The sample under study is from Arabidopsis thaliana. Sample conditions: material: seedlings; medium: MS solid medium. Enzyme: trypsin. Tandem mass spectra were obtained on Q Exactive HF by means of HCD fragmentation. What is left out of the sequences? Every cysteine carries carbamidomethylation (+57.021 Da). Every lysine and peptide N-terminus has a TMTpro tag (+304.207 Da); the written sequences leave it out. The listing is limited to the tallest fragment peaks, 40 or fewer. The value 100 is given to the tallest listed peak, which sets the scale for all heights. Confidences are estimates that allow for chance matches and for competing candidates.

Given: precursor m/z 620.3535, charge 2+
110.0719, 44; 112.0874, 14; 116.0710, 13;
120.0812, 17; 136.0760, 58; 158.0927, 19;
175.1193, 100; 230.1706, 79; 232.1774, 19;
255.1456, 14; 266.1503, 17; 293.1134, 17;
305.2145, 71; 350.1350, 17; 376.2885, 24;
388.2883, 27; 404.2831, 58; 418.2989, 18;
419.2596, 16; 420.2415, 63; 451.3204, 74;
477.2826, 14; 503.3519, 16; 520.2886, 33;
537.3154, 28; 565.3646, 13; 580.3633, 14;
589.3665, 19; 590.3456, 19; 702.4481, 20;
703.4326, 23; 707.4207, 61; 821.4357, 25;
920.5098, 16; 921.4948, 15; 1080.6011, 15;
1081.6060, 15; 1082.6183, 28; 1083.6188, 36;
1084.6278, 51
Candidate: NLGLYAER
Est. probability: 95%
Mods: only the fixed ones; Formula: C49[13C]7H91N13[15N]2O16; Mass error: -1.6 ppm; Intensity explained: 28%; Neutral mass: 1238.692 Da; Order not shown by the fragments: L2-G3, Y5-E7
Assignments:
imm(R-17)	112.0874
imm(Y)	136.0760
y1-17	158.0927
y1	175.1193
whole tag	305.2145
b1	419.2596
b3	589.3665
b4	702.4481
y7	821.4357